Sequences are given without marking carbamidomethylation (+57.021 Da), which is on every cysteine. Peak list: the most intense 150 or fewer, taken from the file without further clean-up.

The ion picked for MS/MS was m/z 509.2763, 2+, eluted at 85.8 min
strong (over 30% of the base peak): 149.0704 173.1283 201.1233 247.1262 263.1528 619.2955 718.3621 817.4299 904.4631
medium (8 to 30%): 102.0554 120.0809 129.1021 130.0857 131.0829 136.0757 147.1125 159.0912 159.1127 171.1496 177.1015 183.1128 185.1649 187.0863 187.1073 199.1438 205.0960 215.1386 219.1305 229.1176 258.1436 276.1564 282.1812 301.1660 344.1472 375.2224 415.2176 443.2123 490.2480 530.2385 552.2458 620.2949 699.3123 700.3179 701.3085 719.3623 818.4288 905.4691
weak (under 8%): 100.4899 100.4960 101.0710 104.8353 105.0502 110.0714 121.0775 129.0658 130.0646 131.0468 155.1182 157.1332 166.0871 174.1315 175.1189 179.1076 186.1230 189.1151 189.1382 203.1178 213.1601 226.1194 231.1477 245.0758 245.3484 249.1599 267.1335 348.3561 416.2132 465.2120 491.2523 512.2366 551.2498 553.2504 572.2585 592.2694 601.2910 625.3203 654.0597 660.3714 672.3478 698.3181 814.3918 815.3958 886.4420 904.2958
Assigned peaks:
- 147.1125: y1
- 276.1564: y2
- 375.2224: y3
- 490.2480: y4
- 619.2955: y5
- 718.3621: y6
- 817.4299: y7
- 904.4631: y8
- 201.1233: b2
- 129.1021: y1-H2O
- 130.0857: y1-NH3
- 258.1436: y2-H2O
- 601.2910: y5-H2O
- 886.4420: y8-H2O
- 183.1128: b2-H2O
- 282.1812: b3-H2O
- 625.3203: b6-H2O
- 173.1283: a2
- 159.1127: int SV-CO
- 171.1496: int VV-CO
- 187.1073: int SV
- 199.1438: int VV
- 229.1176: int VE
- 245.0758: int ED
- 344.1472: int VED
- 415.2176: int SVVE
- 443.2123: int VVED
- 102.0554: Imm-E
- 174.1315: a2 M+1
- 491.2523: y4 M+1
- 620.2949: y5 M+1
- 719.3623: y6 M+1
- 818.4288: y7 M+1
- 905.4691: y8 M+1
Candidates, best first:
1) ISVVEDVEK, near certain, 99%
Modifications: none | Theoretical neutral mass: 1016.5390 Da | Precursor mass error: -0.9 ppm | Backbone bonds with an ion: 8 of 8 | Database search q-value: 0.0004 | Neutral mass: 1016.538 Da | Stretches of unproven order: none

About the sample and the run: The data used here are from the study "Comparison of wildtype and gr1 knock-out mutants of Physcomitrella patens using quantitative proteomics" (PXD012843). The sample was obtained from Physcomitrium patens. Conditions of this sample: material: protonema; treatment: high light; time: 1 h; mixed genotypes: wild type background (plastid roGFP2 sensor line) and gr1 knockout. Peptides were produced with trypsin as the protease. Precursors were fragmented using HCD; instrument: Q Exactive.